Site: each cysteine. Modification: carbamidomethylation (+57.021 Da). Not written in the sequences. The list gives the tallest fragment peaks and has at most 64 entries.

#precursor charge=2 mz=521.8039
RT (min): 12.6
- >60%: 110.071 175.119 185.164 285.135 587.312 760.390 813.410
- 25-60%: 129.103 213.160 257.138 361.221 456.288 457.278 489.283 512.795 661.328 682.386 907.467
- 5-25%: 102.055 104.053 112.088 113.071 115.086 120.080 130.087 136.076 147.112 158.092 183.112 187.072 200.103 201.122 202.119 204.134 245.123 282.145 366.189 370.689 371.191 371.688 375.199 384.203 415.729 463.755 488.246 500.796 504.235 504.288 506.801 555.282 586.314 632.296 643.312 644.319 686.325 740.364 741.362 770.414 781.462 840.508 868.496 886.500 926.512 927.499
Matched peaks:
ion	m/z
y1 +R	175.119
y3 +VS	361.221
y5 +PE	587.312
y7(2+) +SR	415.729
b2 +VL	213.160
b4 +SR	456.288
b6 +PE	682.386
b7 +V	781.462
b8 +S	868.496
y1-NH3	158.092
y2-NH3	245.123
y7-NH3	813.410
y8-NH3	926.512
y8-NH3(2+)	463.755
a2	185.164
prec-H2O(2+)	512.795
internal LS-H2O	183.112
internal LS	201.122
immonium E	102.055
immonium R-NH3	112.088
Putative peptide: VLSRPEVSR
Confidence: confident
Modified residues: none
Chemical formula: C44H79N15O14
Calculated mass: 1041.5931 Da
Mass error: +0.1 ppm
Bond coverage: 5 of 8
Protein's organism: Arabidopsis thaliana

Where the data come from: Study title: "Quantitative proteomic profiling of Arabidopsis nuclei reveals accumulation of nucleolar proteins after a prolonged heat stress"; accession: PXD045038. Organism(s): Arabidopsis thaliana. Sample conditions: strain: Col-0; material: seedling nuclei; time: 15-day-old seedlings; medium: MS medium with 1% sucrose; extract: nuclear protein extract. Proteins were subjected to digestion with trypsin. Instrument | Q Exactive Plus.